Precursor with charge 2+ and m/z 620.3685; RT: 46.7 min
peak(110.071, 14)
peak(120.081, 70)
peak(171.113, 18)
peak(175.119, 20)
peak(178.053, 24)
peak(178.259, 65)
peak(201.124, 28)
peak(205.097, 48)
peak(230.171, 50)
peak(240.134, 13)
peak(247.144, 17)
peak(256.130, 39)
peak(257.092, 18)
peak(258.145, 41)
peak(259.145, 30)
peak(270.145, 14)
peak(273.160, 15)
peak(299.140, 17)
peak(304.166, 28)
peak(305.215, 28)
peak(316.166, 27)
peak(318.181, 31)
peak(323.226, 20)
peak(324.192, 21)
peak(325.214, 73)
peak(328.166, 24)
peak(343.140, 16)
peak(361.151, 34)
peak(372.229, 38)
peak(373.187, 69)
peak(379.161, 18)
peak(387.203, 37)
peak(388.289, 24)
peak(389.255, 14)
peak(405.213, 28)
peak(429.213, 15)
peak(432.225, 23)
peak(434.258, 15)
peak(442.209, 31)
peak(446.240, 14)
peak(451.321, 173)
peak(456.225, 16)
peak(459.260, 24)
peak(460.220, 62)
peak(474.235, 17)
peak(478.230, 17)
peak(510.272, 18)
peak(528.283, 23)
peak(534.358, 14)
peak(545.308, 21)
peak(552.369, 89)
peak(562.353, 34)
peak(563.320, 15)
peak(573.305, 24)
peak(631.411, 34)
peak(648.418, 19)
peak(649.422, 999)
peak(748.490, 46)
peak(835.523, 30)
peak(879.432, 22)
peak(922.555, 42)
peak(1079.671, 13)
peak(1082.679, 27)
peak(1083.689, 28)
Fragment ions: y_1+ +K(tmtpro) at 451.321 | y_2+ +T at 552.369 | y_3+ +P at 649.422 | y_4+ +V at 748.490 | y_5+ +S at 835.523 | y_6+ +S at 922.555 | b_2+ +FG at 205.097 | b_3+ +I at 318.181 | b_4+ +S at 405.213 | y_2-H2O+ at 534.358 | y_3-H2O+ at 631.411 | b_4-H2O+ at 387.203 | b_5-H2O+ at 474.235 | b_6-H2O+ at 573.305 | internal GI at 171.113 | internal IS at 201.124 | internal GIS-H2O at 240.134 | internal GIS at 258.145 | F immonium at 120.081 | whole tag at 305.215
Proposed sequence: FGISSVPTK(tmtpro) [confident]
Modified residues: a TMTpro tag on K9
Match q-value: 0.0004
Measured neutral mass: 1238.722 Da
Order not shown by the fragments: F1-G2

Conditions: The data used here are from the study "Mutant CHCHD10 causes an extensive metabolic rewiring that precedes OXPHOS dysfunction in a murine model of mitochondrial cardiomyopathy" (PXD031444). Organism of origin: Mus musculus. Conditions of this sample: material: heart. Peptides were produced with trypsin as the protease. MS/MS on Orbitrap Fusion Lumos, fragmentation by HCD.